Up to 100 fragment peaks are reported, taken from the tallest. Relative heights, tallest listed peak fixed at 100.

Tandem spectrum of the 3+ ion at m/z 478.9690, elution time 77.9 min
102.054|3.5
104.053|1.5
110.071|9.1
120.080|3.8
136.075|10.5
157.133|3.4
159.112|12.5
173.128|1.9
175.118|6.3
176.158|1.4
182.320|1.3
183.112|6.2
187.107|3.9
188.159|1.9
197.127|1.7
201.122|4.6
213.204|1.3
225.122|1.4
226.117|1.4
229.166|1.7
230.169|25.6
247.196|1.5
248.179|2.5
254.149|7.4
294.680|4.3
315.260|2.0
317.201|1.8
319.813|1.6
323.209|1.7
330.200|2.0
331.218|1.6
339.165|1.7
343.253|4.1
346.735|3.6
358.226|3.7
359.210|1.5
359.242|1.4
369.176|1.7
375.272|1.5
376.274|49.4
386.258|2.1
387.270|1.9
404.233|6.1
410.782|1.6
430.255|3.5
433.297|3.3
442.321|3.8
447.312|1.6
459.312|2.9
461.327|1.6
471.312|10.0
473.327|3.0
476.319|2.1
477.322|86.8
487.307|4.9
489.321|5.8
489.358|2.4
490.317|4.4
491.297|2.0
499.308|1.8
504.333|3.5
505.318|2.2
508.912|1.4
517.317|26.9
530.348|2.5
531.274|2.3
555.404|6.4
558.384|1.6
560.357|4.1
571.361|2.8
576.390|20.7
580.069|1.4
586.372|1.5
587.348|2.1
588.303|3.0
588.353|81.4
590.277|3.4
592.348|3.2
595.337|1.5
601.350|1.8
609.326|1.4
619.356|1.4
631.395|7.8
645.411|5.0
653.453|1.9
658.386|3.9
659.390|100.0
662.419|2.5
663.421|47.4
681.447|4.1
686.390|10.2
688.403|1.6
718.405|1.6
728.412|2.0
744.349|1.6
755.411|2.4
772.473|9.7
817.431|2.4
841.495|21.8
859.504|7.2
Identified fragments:
159.112  SV-CO internal
173.128  SI-CO internal
183.112  SI-H2O internal
187.107  SV internal
201.122  SI internal
230.169  whole tag
317.201  b1
323.209  y4-H2O²⁺
376.274  y1
404.233  b2
459.312  y2-H2O
477.322  y2
489.321  a3
499.308  b3-H2O
517.317  b3
558.384  y3-H2O
560.357  a4
576.390  y3
588.353  b4
631.395  a5
645.411  y4-H2O
659.390  b5
663.421  y4
772.473  b6
841.495  b7-H2O
859.504  b7
Assignment: (+229.16)-SSIAAISVTK(+229.16)
Reliability: 99%
Elemental formula: C58[13C]8H117N13[15N]2O19; Mass error: -0.5 ppm; Bond coverage: 9 of 9; Source protein: AIG1-type G domain-containing protein (A0ABI8AAE0); Position in protein: 178-187; Precursor neutral mass: 1433.885 Da; Residues the ladder does not order: none

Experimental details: The sample analysed here came from Felis catus. Sample details: material: kidney cortex. Peptides were generated by digestion with trypsin. Which instrument? Orbitrap Fusion Lumos.